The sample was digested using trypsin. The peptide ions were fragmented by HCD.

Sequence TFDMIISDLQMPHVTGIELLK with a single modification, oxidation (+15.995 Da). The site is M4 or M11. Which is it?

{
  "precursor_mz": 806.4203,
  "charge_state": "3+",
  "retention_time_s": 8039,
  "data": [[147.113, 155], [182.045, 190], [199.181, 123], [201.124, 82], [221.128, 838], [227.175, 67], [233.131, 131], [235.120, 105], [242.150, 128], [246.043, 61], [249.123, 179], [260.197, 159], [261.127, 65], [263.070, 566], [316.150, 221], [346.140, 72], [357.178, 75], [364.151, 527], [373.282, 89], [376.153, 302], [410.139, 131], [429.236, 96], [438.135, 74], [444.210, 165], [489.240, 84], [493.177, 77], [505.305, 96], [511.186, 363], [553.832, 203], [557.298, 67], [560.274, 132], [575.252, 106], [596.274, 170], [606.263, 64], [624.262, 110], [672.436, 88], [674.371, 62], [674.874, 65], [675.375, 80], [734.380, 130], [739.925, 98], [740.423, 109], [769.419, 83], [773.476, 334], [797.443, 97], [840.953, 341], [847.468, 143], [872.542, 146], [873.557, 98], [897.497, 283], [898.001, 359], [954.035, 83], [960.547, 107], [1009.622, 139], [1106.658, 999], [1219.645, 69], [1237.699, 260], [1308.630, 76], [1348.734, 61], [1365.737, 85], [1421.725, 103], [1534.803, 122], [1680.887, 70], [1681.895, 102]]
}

Supporting ion data: b4 at 511.186, y15^2+ at 840.953 and y16^2+ at 897.497. Fit: M4, not M11. The site of modification is M4; the peptide is TFDM[Oxidation]IISDLQMPHVTGIELLK.

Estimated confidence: firm
Explained peaks: 147.113 (y1); 199.181 (internal-II-CO); 201.124 (internal-IS); 221.128 (a2); 227.175 (internal-II); 233.131 (internal-M[Oxidation]I-CO); 235.120 (internal-PH); 242.150 (internal-LQ); 249.123 (b2); 260.197 (y2); 261.127 (internal-M[Oxidation]I); 263.070 (internal-DM[Oxidation]); 316.150 (internal-ISD); 346.140 (b3-H2O); 357.178 (internal-DLQ); 364.151 (b3); 373.282 (y3); 376.153 (internal-DM[Oxidation]I); 410.139 (internal-FDM[Oxidation]); 429.236 (internal-IISD); 444.210 (internal-SDLQ); 489.240 (internal-DM[Oxidation]II); 493.177 (b4-H2O); 505.305 (y9^2+); 511.186 (b4); 553.832 (y10^2+); 560.274 (b5-CH4SO); 596.274 (a5); 606.263 (b5-H2O); 624.262 (b5); 672.436 (y6); 674.371 (y12-H2O^2+); 674.874 (y12-NH3^2+); 675.375 (y12-NH3^2+ isotope); 739.925 (y13^2+); 740.423 (y13^2+ isotope); 773.476 (y7); 797.443 (y14^2+); 840.953 (y15^2+); 872.542 (y8); 897.497 (y16^2+); 898.001 (y16^2+ isotope); 954.035 (y17^2+); 1106.658 (y10); 1237.699 (y11); 1348.734 (y12-NH3); 1680.887 (y15); 1681.895 (y15 isotope)